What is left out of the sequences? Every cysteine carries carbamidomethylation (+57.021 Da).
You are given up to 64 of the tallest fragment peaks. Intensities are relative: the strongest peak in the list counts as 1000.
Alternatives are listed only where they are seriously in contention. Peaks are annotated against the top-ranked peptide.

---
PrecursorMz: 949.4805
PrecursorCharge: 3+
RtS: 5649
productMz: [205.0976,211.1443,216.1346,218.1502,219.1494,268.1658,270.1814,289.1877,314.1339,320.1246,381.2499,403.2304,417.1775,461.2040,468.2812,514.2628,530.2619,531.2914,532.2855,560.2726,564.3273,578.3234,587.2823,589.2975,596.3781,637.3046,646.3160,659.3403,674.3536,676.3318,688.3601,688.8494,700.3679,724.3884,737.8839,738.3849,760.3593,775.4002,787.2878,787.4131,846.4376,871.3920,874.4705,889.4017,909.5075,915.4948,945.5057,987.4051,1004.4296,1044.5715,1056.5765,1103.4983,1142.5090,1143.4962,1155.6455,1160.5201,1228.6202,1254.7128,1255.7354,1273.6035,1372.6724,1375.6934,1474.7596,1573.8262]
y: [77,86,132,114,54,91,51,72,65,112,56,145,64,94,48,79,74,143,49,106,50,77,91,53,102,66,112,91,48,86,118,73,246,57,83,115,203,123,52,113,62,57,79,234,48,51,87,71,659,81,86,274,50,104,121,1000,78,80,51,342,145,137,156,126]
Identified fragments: 218.1502 y2 | 289.1877 y3 | 403.2304 y4 | 531.2914 y5 | 646.3160 y6 | 760.3593 y7 | 889.4017 y8 | 1004.4296 y9 | 1103.4983 y10 | 1160.5201 y11 | 1273.6035 y12 | 637.3046 y12 2+ | 1372.6724 y13 | 205.0976 b2 | 320.1246 b3 | 417.1775 b4 | 530.2619 b5 | 587.2823 b6 | 700.3679 b7 | 915.4948 b9 | 1228.6202 b12 | 1375.6934 b13 | 1474.7596 b14 | 737.8839 b14 2+ | 1573.8262 b15 | 514.2628 y5-NH3 | 871.3920 y8-H2O | 987.4051 y9-NH3 | 1142.5090 y11-H2O | 1143.4962 y11-NH3 | 211.1443 internal PL | 216.1346 internal SK | 268.1658 internal PLG | 270.1814 internal VIG | 314.1339 internal PSE | 381.2499 internal PLGL | 461.2040 internal PSEF | 468.2812 internal PLGLS | 560.2726 internal PSEFV | 596.3781 internal PLGLSK | 659.3403 internal PSEFVV | 738.3849 b14 2+ isotope
Peptide: GFDPLGLSKPSEFVVIGVDENDQNAAK [0.99]
Modifications: none
Chemical formula: C126H196N32O43
Calculated mass: 2845.4134 Da
Error: +2.2 ppm
Explained intensity: 79%
Backbone bonds with an ion: 21 of 26
Organism: Chlamydomonas reinhardtii
Measured neutral mass: 2845.420 Da
Residues whose order the peaks leave open: G1-F2, S8-K9, P10-E12, A26-K27

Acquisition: The sample originates from Chlamydomonas reinhardtii. The study examines how the LHC-like protein LHL4, induced by UV-B and blue light photoreceptor signalling in Chlamydomonas reinhardtii, protects photosystem II under light stress. Crosslinking mass spectrometry was applied to LHL4-containing blue native gel bands from thylakoids to map its interaction with monomeric photosystem II core complexes. The proteins underwent trypsin digestion. Measurements were performed with Orbitrap Exploris 480 as the instrument.